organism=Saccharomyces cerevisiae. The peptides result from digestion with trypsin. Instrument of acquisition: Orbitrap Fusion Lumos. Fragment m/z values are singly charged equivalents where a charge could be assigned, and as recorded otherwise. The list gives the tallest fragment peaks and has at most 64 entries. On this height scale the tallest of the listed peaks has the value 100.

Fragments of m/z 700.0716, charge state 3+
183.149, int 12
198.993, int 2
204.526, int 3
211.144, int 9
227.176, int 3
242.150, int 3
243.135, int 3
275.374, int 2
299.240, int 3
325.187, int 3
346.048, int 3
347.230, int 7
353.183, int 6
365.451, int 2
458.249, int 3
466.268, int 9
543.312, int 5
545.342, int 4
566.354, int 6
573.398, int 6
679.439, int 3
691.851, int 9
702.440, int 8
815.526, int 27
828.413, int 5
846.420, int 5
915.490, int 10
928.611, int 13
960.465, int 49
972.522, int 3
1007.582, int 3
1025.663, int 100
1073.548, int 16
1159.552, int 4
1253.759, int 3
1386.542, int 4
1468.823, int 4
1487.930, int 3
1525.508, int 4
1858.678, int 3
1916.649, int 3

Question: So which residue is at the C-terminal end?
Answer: K (lysine).

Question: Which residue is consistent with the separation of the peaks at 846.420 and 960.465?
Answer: That is a gap of 114.045, so it matches asparagine (N) (residue mass 114.043).

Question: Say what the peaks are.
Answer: 347.230 (y3 +SLK), 573.398 (y5 +LL), 702.440 (y6 +E), 815.526 (y7 +L), 928.611 (y8 +I), 1025.663 (y9 +P), 543.312 (b5), 846.420 (b8 +DST), 960.465 (b9 +N), 1073.548 (b10 +L), 828.413 (b8-H2O), 183.149 (LP-CO internal), 211.144 (LP internal), 227.176 (IL internal), 243.135 (LE internal), 325.187 (NLP internal), 566.354 (PILEL internal), 679.439 (PILELL internal)

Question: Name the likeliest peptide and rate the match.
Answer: KTDVVDSTNLPILELLSLK
Reliability: confident
Runners-up: none found

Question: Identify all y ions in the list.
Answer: y3, y5, y6, y7, y8 and y9.

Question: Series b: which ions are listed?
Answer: b5, b8, b9 and b10.

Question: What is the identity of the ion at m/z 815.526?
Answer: What appears at m/z 815.526 is y7, namely the last 7 residues (LELLSLK), charge 1+.